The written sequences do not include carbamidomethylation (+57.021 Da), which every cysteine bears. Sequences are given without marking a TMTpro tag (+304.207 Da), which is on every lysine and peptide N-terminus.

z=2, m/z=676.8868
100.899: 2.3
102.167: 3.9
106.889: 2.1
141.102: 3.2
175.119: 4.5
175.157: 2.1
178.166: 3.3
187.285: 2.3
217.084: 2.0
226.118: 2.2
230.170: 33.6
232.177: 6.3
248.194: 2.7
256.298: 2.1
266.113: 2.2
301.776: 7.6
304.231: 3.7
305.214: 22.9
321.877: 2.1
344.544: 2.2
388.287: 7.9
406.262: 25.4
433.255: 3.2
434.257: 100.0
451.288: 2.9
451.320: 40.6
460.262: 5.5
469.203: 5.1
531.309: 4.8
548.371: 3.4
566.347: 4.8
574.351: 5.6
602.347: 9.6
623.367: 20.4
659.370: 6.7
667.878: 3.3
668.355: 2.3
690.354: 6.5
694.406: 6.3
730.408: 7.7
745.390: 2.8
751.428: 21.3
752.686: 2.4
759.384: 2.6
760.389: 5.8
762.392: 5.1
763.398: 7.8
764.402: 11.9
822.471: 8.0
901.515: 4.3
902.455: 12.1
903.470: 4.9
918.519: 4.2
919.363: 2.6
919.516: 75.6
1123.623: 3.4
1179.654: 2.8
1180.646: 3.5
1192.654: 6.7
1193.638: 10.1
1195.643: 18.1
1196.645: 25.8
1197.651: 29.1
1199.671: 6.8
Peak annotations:
| m/z | ion |
|---|---|
| 451.320 | y1 +K |
| 566.347 | y2 +D |
| 623.367 | y3 +G |
| 694.406 | y4 +A |
| 751.428 | y5 +G |
| 822.471 | y6 +A |
| 919.516 | y7 +P |
| 460.262 | y7^2 |
| 434.257 | b1 +E |
| 531.309 | b2 +P |
| 602.347 | b3 +A |
| 659.370 | b4 +G |
| 730.408 | b5 +A |
| 902.455 | b7 +GD |
| 406.262 | a1 |
| 574.351 | a3 |
| 667.878 | prec-H2O^2 |
| 226.118 | int. PAG |
| 469.203 | int. PAGAGD |
| 305.214 | cleaved tag |
Sequence: EPAGAGDK
Confidence: 0.99
Formula: C46[13C]14H99N11[15N]4O19
Calculated monoisotopic mass: 1351.7593 Da
Precursor mass error: -0.2 ppm
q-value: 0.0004
Protein match: Histone H2B.10 (At5g22880, Q9FFC0)
Neutral mass: 1351.759 Da
Stretches of unproven order: none

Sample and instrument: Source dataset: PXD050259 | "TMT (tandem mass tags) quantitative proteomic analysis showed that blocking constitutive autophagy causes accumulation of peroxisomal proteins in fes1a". Sample source (organism): Arabidopsis thaliana. Recorded for this sample: material: seedlings; medium: MS solid medium. The digesting enzyme was trypsin. Data were collected with HCD fragmentation on Q Exactive HF.